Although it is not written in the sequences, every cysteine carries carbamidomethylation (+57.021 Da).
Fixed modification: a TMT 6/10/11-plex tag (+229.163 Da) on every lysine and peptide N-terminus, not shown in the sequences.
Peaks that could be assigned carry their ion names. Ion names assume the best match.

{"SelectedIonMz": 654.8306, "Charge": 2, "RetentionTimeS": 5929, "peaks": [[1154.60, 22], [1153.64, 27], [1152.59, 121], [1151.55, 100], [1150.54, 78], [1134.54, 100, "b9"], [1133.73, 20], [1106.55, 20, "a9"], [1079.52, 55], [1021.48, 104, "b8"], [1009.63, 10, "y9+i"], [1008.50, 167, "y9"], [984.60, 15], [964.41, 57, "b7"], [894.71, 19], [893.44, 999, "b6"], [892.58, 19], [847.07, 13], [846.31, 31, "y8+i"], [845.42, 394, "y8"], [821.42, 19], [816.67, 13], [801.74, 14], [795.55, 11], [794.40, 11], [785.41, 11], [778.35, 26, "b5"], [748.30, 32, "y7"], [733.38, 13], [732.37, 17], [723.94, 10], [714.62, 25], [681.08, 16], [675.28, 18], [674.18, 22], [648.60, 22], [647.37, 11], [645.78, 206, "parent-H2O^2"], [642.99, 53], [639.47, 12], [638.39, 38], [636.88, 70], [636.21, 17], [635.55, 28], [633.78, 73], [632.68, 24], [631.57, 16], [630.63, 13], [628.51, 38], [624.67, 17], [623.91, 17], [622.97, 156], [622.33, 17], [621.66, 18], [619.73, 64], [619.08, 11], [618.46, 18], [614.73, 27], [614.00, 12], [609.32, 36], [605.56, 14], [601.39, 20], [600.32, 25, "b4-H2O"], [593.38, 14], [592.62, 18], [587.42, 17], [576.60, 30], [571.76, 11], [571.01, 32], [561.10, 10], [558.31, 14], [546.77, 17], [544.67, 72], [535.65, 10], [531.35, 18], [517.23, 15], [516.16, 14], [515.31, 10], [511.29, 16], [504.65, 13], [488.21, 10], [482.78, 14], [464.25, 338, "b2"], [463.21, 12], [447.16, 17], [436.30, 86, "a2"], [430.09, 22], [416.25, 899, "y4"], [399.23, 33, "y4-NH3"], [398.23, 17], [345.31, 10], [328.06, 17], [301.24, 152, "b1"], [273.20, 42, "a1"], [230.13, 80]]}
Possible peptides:
- AYPGCDAGIR 99%
Molecular formula: C53[13C]4H90N15[15N]O17S | Calculated monoisotopic mass: 1307.6495 Da | Error: -2.2 ppm | Share of listed intensity explained: 64% | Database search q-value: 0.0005 | Species: Rattus norvegicus | Neutral mass: 1307.647 Da

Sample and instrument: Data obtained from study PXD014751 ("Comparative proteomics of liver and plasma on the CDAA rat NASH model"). Taxonomy: Rattus norvegicus. Conditions of this sample: strain: Han Wistar (RjHan:WI); time: 12 weeks on diet; diet: CDAA and CSAA animals mixed in one TMT plex. Proteolysis: trypsin. Mass spectrometer: Orbitrap Fusion Lumos. Fragmentation method: CID. Fragment tolerance: 0.5 m/z.